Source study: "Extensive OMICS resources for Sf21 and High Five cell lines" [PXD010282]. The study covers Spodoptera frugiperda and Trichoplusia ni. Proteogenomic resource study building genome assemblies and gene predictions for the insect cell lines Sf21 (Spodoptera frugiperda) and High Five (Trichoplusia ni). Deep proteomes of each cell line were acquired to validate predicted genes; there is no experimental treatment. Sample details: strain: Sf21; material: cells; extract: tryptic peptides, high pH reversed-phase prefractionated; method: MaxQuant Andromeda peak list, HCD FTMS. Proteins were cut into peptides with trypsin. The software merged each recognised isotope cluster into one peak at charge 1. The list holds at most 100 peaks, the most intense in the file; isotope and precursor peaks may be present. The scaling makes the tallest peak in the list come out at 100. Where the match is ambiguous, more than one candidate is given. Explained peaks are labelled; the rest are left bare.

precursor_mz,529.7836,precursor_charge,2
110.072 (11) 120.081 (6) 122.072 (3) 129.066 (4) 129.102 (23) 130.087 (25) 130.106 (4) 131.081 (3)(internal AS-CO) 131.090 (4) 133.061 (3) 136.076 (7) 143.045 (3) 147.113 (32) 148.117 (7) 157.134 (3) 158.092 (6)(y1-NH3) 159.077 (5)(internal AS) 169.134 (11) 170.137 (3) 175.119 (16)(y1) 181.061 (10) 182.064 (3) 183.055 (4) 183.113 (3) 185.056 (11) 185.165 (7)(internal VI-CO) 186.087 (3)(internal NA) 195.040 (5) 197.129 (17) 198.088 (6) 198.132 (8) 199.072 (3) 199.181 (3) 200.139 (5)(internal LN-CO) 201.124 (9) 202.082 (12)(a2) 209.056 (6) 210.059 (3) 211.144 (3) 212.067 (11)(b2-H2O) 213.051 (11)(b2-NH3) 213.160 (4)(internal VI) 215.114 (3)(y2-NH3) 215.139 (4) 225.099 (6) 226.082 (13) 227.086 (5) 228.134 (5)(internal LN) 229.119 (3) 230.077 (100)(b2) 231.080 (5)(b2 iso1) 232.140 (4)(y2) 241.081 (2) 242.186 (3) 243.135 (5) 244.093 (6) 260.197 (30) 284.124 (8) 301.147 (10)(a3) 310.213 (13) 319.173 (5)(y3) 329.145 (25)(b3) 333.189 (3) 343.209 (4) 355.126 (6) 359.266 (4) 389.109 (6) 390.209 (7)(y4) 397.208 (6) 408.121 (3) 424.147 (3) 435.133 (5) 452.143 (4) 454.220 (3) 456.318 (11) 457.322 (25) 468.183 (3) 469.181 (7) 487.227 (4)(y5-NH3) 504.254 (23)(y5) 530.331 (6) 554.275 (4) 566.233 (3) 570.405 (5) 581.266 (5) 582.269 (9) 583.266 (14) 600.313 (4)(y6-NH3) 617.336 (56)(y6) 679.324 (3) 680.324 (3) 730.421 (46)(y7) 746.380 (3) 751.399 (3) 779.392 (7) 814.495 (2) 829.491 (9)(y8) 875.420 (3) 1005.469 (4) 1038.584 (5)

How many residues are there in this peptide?
A total of 10 residues.

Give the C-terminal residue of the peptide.
R (arginine).

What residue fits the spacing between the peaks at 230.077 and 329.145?
The distance between the peaks is 99.068, which fits the residue mass of valine (V), 99.068.

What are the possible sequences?
- DNVILNASGR | near certain

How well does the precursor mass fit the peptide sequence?
We calculate m/z 529.7831, so the error is +1.0 ppm.

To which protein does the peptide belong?
non-specific serine/threonine protein kinase (LOC118273317, A0A9R0EN28, Spodoptera frugiperda), residues 2348 to 2357 (not unique: other genes encoding it, 1).

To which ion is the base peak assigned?
The m/z 230.077 peak is b2, meaning the first 2 residues (DN), charge 1+.

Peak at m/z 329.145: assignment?
The ion at m/z 329.145 is b3, corresponding to the first 3 residues (DNV), charge 1+.